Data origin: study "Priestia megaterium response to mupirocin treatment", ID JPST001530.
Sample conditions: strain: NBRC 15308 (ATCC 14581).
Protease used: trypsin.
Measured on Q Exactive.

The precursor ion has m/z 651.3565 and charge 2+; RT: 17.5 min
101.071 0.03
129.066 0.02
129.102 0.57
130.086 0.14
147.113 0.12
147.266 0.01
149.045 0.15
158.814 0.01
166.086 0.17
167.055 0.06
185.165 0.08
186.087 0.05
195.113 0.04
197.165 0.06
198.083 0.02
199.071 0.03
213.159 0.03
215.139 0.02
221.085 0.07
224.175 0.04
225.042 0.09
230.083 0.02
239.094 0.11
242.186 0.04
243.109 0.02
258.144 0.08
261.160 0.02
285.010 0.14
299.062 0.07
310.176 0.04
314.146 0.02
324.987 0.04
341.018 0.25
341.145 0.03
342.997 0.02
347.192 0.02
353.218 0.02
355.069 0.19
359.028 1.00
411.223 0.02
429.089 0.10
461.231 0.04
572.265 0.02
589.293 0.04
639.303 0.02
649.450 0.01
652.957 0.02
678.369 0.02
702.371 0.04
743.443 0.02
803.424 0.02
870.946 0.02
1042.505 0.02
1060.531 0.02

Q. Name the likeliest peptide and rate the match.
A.
  KLEQTLQNAEK (prob. 99%)

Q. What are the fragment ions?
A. 101.071 -> Imm-Q, 129.102 -> y1-H2O, 130.086 -> y1-NH3, 147.113 -> y1, 224.175 -> b2-H2O, 242.186 -> b2, 258.144 -> y2-H2O, 347.192 -> y3, 353.218 -> b3-H2O, 461.231 -> y4, 572.265 -> y5-NH3, 589.293 -> y5, 702.371 -> y6, 803.424 -> y7, 1042.505 -> y9-H2O, 1060.531 -> y9

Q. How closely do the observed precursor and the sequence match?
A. Error -0.2 ppm vs. calculated m/z 651.3566.

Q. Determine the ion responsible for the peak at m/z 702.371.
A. m/z 702.371 is labelled y6, which refers to the last 6 residues (LQNAEK), charge 1+.